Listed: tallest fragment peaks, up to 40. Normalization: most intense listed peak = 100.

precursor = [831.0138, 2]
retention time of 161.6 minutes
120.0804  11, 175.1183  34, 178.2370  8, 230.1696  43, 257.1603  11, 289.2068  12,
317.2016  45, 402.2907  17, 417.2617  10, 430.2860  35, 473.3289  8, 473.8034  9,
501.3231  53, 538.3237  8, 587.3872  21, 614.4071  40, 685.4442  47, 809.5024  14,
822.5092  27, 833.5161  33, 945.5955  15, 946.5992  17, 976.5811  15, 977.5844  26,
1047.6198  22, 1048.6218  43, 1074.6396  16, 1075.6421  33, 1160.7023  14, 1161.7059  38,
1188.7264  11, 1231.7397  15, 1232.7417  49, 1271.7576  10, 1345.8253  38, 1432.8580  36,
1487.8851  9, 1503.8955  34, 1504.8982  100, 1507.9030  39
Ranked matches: {"[+229.1629]-SLALAFLELTVVR": 0.99}
PTMs: a TMT 6/10/11-plex tag on the N-terminus
Elemental formula: C75[13C]4H134N17[15N]O20
Calculated mass: 1660.0126 Da
Bonds covered: 8 of 12
Taxon: Felis catus
Peak labels: 175.1183 (y1), 587.3872 (y5), 976.5811 (y8), 1047.6198 (y9), 1160.7023 (y10), 1231.7397 (y11), 317.2016 (b1), 430.2860 (b2), 501.3231 (b3), 614.4071 (b4), 685.4442 (b5), 945.5955 (b7), 1074.6396 (b8), 257.1603 (y2-NH3), 289.2068 (a1), 402.2907 (a2), 473.3289 (a3), 120.0804 (imm. F), 230.1696 (intact tag), 946.5992 (b7 isotope)

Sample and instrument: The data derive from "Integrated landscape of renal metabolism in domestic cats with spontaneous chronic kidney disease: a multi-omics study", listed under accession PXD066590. The origin of the sample is Felis catus. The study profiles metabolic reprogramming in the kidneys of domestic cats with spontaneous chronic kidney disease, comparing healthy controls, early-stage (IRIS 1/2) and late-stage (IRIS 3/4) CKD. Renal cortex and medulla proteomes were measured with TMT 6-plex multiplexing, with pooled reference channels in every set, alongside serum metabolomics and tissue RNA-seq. Recorded for this sample: material: kidney medulla. Protein digestion was performed with trypsin. The mass spectrometer used for acquisition was Orbitrap Fusion Lumos.